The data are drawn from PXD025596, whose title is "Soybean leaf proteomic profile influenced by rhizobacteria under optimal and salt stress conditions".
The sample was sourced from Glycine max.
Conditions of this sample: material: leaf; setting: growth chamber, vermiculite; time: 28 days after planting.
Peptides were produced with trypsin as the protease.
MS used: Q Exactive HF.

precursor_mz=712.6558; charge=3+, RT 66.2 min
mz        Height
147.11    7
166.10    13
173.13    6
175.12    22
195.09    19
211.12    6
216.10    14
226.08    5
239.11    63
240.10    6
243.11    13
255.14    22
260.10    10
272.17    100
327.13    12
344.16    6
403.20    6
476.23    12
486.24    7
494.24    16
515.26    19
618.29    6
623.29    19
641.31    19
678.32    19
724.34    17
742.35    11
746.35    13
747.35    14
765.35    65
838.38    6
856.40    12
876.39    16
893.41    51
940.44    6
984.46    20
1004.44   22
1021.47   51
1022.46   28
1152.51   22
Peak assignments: y(1) +R at 175.12, y(2) +P at 272.17, y(4) +NE at 515.26, y(5) +Y at 678.32, y(6) +S at 765.35, y(7) +Q at 893.41, y(8) +Q at 1021.47, y(9) +M at 1152.51, b(2) +HT at 239.11, b(5) +PGT at 494.24, b(6) +F at 641.31, b(7) +T at 742.35, b(8) +N at 856.40, b(9) +Q at 984.46, y(2)-NH3 at 255.14, y(6)-H2O at 747.35, y(7)-NH3 at 876.39, y(8)-NH3 at 1004.44, b(5)-H2O at 476.23, b(6)-H2O at 623.29, b(7)-H2O at 724.34, b(8)-H2O at 838.38, a(2) at 211.12, int(TN) at 216.10, int(NQ) at 243.11, int(QM) at 260.10, int(TNQ) at 344.16, int(PGTF) at 403.20
Peptide: HTPGTFTNQMQQSYNEPR (confidence 0.99)
Formula: C90H134N28O31S
Precursor error: -1.6 ppm
Intensity explained: 84%
Cleavages seen: 13 of 17
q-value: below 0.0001
Observed mass: 2134.946 Da
Order not shown by the fragments: H1-T2, P3-T5, N15-E16